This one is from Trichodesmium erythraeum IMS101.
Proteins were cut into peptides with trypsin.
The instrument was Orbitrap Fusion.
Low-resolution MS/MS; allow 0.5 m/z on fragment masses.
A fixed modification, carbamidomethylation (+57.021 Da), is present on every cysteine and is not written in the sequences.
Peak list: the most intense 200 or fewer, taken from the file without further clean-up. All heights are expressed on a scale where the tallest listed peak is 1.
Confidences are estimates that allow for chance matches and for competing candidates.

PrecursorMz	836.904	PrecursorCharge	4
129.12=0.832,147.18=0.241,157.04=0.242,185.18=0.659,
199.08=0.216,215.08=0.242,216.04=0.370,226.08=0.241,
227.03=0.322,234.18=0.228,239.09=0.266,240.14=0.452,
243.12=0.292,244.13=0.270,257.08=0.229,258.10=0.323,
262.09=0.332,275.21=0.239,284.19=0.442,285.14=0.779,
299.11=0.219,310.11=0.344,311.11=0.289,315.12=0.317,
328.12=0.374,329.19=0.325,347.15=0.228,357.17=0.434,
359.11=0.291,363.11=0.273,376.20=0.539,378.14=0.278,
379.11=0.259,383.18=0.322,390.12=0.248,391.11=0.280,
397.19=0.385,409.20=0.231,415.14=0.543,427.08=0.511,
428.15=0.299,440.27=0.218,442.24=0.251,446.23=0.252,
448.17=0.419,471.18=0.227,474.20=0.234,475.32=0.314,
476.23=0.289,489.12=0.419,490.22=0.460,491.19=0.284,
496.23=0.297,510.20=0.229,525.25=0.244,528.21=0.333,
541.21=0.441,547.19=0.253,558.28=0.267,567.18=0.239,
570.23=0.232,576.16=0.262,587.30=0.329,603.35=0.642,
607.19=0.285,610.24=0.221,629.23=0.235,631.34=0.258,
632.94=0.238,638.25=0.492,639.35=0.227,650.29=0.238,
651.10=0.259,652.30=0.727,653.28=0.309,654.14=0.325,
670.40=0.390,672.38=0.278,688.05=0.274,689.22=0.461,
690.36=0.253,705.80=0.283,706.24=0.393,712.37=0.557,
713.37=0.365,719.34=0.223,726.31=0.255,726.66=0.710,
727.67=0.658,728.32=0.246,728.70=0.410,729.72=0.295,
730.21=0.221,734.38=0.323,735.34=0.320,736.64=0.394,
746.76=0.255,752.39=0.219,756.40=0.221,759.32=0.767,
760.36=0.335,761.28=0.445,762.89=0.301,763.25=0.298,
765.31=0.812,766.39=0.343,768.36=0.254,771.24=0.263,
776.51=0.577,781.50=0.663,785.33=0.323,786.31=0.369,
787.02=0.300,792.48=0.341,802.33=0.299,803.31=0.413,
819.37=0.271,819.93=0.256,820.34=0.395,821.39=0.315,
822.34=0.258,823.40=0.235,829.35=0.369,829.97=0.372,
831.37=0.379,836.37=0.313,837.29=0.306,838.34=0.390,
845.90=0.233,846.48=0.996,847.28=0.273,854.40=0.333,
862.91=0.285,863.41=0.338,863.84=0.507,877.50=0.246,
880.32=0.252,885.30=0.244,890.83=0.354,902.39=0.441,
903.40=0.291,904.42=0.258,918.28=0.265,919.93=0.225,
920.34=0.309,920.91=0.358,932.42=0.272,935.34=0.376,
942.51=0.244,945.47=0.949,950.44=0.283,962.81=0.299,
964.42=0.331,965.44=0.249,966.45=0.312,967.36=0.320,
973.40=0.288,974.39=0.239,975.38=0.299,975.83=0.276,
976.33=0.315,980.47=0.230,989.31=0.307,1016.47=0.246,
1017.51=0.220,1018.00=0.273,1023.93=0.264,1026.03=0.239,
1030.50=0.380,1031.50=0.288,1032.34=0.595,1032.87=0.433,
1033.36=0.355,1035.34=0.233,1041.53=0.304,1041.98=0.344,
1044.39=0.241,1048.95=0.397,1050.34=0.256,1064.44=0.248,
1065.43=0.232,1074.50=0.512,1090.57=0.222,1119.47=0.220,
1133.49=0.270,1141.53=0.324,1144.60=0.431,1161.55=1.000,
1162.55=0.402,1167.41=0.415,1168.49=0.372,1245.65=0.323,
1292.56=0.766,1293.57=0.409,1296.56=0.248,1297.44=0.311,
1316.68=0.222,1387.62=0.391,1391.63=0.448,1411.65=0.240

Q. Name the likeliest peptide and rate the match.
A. LTNFQFSPETVNQNSNINEGHAHLYINDK - secure, 99%

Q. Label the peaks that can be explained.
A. 765.31 = y6, 652.30 = y5, 376.20 = y3, 902.39 = y7, 489.12 = y4, 1167.41 = y10, 935.34 = b8, 1168.49 = y10 isotope, 766.39 = y6 isotope, 854.40 = b15^2, 262.09 = y2, 1141.53 = y20^2, 653.28 = y5 isotope, 903.40 = y7 isotope, 973.40 = y8, 862.91 = y15^2, 819.37 = y14^2, 1064.44 = b9, 1296.56 = y11, 215.08 = b2, 147.18 = y1, 919.93 = y16^2, 1090.57 = y19^2

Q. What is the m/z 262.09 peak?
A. At m/z 262.09: y2, corresponding to the last 2 residues (DK), charge 1+.

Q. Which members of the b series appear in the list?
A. b2, b8, b9 and b15.

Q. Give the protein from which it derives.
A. Uncharacterized protein (Tery_4360, Q10WM2), residues 80 to 108.

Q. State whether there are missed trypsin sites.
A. None present.